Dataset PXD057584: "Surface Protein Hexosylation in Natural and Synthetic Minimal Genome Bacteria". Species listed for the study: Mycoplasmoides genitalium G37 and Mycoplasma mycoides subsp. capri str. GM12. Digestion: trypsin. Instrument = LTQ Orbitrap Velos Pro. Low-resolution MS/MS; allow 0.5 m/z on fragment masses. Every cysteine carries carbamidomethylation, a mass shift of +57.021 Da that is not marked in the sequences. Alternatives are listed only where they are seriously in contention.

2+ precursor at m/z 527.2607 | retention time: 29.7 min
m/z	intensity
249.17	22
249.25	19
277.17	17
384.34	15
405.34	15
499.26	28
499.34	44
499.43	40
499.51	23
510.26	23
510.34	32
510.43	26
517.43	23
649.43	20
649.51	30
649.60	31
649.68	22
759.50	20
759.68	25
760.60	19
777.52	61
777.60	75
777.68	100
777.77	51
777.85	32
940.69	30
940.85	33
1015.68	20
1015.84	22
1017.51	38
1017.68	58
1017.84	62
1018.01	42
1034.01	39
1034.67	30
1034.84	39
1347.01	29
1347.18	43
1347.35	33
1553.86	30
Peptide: IYQNTMQR (about even, 55%)
Observed mass: 1052.507 Da
Annotation:
- y5+, 649.60
- y6+, 777.68
- y7+, 940.85
- b2+, 277.17
- b3+, 405.34
- y4-H2O+, 517.43
- y6-H2O+, 759.68
- a2+, 249.17